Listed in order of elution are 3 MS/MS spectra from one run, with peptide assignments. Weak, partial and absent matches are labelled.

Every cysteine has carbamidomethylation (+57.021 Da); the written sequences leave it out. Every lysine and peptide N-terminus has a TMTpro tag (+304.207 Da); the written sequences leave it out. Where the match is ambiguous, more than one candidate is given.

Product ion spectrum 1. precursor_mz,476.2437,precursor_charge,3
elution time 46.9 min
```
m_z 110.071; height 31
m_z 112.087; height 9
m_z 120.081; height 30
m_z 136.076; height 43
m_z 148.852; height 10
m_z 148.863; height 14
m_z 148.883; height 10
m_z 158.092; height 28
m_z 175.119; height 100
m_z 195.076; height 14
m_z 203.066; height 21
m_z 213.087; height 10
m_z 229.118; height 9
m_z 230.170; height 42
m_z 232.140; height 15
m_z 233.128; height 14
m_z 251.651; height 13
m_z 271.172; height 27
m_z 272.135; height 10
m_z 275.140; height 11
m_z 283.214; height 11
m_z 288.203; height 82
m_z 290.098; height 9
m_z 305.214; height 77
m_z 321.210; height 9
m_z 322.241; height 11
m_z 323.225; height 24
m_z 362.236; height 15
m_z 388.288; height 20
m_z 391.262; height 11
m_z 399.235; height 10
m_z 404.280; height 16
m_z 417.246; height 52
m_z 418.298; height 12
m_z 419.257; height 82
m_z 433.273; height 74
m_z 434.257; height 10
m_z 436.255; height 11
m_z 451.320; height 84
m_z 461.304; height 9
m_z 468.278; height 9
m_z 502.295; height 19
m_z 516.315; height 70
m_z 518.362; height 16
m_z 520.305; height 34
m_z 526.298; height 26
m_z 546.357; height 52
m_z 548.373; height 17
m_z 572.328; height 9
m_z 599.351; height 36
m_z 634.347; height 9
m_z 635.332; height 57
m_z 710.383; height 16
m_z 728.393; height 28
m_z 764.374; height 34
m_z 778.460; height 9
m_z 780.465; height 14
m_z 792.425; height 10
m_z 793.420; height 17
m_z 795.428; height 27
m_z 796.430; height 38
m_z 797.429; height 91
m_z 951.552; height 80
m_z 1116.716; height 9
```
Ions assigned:
175.119 → y1
288.203 → y2
417.246 → y3
516.315 → y4
419.257 → b1
520.305 → b2
635.332 → b3
764.374 → b4
158.092 → y1-NH3
399.235 → y3-H2O
599.351 → y5-CH4SO
728.393 → y6-CH4SO
502.295 → b2-H2O
391.262 → a1
112.087 → immonium R-NH3
305.214 → tag ion
Rank 1: NTDEM(+15.99)VELR
Match probability: 99%
Runners-up: none

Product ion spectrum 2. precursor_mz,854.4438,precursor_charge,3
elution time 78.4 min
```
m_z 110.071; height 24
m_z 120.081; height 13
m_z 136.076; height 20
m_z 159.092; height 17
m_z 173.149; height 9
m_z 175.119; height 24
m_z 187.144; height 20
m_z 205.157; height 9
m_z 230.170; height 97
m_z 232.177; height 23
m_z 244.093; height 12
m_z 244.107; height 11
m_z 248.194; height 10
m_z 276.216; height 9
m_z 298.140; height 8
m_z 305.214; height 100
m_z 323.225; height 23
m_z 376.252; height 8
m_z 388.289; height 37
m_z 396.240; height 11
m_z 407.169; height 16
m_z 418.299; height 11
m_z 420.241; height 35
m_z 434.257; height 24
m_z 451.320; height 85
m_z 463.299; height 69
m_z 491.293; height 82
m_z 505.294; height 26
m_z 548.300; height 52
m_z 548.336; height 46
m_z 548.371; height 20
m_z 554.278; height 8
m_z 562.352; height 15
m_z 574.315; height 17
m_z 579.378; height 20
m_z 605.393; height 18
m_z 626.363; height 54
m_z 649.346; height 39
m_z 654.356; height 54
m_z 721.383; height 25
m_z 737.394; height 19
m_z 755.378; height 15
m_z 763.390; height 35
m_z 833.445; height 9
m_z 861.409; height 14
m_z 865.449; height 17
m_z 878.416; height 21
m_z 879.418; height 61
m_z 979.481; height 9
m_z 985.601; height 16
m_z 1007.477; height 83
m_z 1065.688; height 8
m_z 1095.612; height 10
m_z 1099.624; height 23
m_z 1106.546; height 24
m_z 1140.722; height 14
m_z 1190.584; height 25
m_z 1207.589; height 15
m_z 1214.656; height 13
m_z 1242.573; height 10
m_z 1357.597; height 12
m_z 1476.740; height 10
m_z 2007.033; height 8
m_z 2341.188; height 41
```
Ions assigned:
451.320 → y1
579.378 → y2
1140.722 → y4
491.293 → b1
654.356 → b2
562.352 → y2-NH3
2007.033 → y11-CH4SO
737.394 → b3-CH4SO
865.449 → b4-CH4SO
1242.573 → b7-CH4SO
1357.597 → b8-CH4SO
463.299 → a1
626.363 → a2
120.081 → immonium F
136.076 → immonium Y
159.092 → immonium W
305.214 → tag ion
Rank 1: WYM(+15.99)QFDDDEKQK
Match probability: 80%
Runners-up: none

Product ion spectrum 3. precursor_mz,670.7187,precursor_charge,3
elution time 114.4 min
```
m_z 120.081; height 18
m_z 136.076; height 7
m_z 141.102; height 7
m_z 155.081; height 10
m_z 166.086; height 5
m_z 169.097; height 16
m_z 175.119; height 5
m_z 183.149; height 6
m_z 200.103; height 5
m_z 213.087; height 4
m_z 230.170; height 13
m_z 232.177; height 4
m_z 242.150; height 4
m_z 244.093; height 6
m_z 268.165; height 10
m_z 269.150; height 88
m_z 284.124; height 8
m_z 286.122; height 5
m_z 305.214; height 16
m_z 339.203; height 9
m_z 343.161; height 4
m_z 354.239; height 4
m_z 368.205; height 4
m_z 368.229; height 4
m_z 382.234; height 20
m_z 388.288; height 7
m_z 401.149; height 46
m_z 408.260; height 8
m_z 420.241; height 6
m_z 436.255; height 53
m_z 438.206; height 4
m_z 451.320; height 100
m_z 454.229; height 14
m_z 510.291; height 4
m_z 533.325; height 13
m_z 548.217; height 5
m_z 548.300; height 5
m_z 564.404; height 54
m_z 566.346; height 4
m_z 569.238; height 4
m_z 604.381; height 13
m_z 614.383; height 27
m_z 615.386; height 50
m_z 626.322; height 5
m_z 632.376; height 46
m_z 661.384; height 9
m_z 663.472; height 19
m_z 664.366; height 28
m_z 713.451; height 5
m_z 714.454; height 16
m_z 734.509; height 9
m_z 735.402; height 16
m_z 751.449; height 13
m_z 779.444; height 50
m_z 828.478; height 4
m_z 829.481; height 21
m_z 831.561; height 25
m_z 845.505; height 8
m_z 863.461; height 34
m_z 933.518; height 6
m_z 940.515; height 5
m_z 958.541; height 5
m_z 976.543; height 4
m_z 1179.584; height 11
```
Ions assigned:
451.320 → y1
564.404 → y2
663.472 → y3
734.509 → y4
831.561 → y5
436.255 → b1
632.376 → b3
779.444 → b4
933.518 → b6
1179.584 → b8
408.260 → a1
604.381 → a3
751.449 → a4
268.165 → internal PAV
284.124 → internal DPA
286.122 → internal PGM
401.149 → internal PGMD
569.238 → internal PGMDPA
120.081 → immonium F
305.214 → tag ion
Rank 1: MPVFPGMDPAVLK
Match probability: 99%
Runners-up: none

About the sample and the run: Species of origin: Mus musculus. Sample details: material: chondrocytes; extract: total protein (unenriched); fraction: 07. The digesting enzyme was trypsin. Which instrument? Orbitrap Fusion Lumos.